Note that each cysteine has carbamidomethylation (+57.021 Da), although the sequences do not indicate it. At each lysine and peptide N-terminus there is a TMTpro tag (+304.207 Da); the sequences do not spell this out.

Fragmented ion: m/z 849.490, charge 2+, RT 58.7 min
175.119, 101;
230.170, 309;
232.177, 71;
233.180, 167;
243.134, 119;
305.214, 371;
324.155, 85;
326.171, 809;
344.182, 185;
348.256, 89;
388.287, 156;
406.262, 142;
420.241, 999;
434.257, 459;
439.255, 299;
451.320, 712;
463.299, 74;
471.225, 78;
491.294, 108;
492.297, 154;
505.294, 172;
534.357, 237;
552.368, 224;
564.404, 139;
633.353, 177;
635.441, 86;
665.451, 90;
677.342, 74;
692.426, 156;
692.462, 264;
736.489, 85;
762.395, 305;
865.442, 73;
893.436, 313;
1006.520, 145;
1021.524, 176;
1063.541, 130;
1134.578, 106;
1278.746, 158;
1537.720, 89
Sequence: EAQEMIGALK
Conf.: 99%
Molecular formula: C62[13C]14H130N14[15N]4O22S | Monoisotopic mass: 1696.9679 Da | Backbone bonds with an ion: 9 of 9 | Protein match: Cytospin-A (Specc1l, Q2KN99) | Neutral mass: 1696.965 Da | Order taken from the database: none
Explained peaks:
| m/z | ion |
|---|---|
| 451.320 | y1 |
| 564.404 | y2 |
| 635.441 | y3 |
| 692.462 | y4 |
| 434.257 | b1 |
| 505.294 | b2 |
| 633.353 | b3 |
| 762.395 | b4 |
| 893.436 | b5 |
| 1006.520 | b6 |
| 1063.541 | b7 |
| 1134.578 | b8 |
| 406.262 | a1 |
| 865.442 | a5 |
| 305.214 | cleaved tag |

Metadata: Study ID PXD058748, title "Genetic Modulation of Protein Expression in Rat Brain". Taxon: Rattus norvegicus. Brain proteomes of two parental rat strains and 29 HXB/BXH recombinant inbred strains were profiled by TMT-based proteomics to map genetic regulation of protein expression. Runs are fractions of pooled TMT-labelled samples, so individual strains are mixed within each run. Experimental condition: material: whole brain. The sample was digested using trypsin. How were the spectra acquired? On Orbitrap Fusion, using HCD.